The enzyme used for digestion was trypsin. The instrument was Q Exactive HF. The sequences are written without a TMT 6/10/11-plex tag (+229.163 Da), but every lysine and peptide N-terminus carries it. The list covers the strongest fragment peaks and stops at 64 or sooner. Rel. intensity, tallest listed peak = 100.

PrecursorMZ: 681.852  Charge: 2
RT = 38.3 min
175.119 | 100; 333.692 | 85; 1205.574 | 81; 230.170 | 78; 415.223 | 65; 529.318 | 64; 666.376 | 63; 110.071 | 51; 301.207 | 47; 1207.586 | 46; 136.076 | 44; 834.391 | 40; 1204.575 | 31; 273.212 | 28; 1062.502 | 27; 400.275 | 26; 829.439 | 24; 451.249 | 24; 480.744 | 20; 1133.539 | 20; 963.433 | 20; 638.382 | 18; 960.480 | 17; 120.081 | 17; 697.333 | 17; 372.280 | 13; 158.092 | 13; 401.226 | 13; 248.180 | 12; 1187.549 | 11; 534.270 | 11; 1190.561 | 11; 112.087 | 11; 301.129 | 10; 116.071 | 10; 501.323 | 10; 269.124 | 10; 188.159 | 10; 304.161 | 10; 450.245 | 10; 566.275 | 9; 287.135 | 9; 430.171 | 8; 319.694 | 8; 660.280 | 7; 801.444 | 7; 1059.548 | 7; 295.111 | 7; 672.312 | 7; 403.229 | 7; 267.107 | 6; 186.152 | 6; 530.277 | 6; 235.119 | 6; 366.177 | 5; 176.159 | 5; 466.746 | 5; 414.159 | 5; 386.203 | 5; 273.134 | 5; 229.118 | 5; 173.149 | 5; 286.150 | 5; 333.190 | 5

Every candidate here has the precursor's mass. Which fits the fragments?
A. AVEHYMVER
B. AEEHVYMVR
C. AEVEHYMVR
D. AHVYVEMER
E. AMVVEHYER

Answer: A

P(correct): 99%
Assignments: 110.07 [imm(H)] | 112.09 [imm(R-NH3)] | 136.08 [imm(Y)] | 158.09 [y1-NH3] | 175.12 [y1] | 229.12 [internal VE] | 230.17 [cleaved tag] | 267.11 [internal EH] | 273.13 [internal HY-CO] | 273.21 [a1] | 286.15 [y2-H2O] | 287.14 [y2-NH3] | 295.11 [internal YM] | 301.13 [internal HY] | 301.21 [b1] | 304.16 [y2] | 333.69 [b4++] | 366.18 [internal VEH] | 372.28 [a2] | 386.20 [y3-NH3] | 400.28 [b2] | 403.23 [y3] | 415.22 [b5++] | 430.17 [internal EHY] | 480.74 [b6++] | 501.32 [a3] | 529.32 [b3] | 530.28 [b7++] | 534.27 [y4] | 638.38 [a4] | 666.38 [b4] | 697.33 [y5] | 801.44 [a5] | 829.44 [b5] | 834.39 [y6] | 960.48 [b6] | 963.43 [y7] | 1059.55 [b7] | 1062.50 [y8]